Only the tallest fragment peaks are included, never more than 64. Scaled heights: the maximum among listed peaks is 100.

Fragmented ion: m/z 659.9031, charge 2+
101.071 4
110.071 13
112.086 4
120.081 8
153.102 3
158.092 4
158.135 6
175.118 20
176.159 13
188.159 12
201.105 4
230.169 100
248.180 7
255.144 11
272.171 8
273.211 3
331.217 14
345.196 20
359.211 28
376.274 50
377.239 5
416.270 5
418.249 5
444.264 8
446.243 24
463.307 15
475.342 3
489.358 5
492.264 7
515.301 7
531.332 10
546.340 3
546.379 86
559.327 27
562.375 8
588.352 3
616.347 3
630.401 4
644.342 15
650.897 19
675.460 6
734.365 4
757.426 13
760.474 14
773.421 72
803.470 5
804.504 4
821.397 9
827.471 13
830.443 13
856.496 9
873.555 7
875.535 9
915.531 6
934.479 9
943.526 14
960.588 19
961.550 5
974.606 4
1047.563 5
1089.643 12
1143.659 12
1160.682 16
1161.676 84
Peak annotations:
- 230.169: intact tag
- 331.217: a1
- 359.211: b1
- 376.274: y1
- 418.249: a2
- 446.243: b2
- 489.358: y2
- 531.332: a3
- 546.379: y3
- 559.327: b3
- 650.897: p-H2O²⁺
- 760.474: y5
- 773.421: b5
- 830.443: b6
- 873.555: y6
- 915.531: a7
- 943.526: b7
- 960.588: y7
Best candidate: [TMT6plex]-ESLVDGLK[TMT6plex] (95%)
Modifications: a TMT 6/10/11-plex tag on the N-terminus and a TMT 6/10/11-plex tag on K8; Formula: C53[13C]8H105N11[15N]2O18; Error: +0.5 ppm; Explained intensity: 53%; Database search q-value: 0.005; Protein match: Adenosylhomocysteinase (NEMVEDRAFT_v1g234207, A7RME1); Observed mass: 1317.792 Da

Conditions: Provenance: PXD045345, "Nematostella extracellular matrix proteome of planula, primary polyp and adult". The sample material stems from Nematostella vectensis. The sample: material: decellularized mesoglea (extracellular matrix). Cleaved with trypsin. The instrument in this experiment was Q Exactive.